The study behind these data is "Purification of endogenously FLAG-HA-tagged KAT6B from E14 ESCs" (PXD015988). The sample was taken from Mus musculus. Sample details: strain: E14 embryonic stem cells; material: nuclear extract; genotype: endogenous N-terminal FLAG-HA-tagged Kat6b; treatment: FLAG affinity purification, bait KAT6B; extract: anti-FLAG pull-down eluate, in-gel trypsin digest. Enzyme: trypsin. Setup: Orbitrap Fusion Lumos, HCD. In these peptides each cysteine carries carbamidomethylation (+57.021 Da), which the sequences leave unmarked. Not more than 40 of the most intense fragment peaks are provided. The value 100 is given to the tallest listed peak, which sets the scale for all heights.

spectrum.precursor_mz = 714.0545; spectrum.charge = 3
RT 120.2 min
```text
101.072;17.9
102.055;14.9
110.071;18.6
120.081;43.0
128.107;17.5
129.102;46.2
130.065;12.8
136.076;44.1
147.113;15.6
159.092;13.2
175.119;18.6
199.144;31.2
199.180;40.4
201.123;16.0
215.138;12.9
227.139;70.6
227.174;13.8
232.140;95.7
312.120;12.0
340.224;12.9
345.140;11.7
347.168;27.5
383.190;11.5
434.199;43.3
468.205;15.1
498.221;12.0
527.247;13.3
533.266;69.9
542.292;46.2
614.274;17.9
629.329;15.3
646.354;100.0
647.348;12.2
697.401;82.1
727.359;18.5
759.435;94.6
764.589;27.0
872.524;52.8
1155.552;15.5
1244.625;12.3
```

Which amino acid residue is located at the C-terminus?
Arginine, written R.

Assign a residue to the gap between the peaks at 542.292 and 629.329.
The gap amounts to 87.037; the matching residue is serine (S) at residue mass 87.032.

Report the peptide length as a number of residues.
The peptide has 20 residues.

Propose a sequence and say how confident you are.
  LSQNVSPETAQLLLIVSDGR | near certain, 99%

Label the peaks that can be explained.
101.072 -> imm(Q) | 102.055 -> imm(E) | 175.119 -> y1 | 199.180 -> int. LL-CO | 201.123 -> b2 | 227.174 -> int. LL | 232.140 -> y2 | 347.168 -> y3 | 434.199 -> y4 | 527.247 -> int. PETAQ | 533.266 -> y5 | 542.292 -> b5 | 629.329 -> b6 | 646.354 -> y6 | 647.348 -> y18^3+ | 759.435 -> y7 | 872.524 -> y8 | 1155.552 -> b11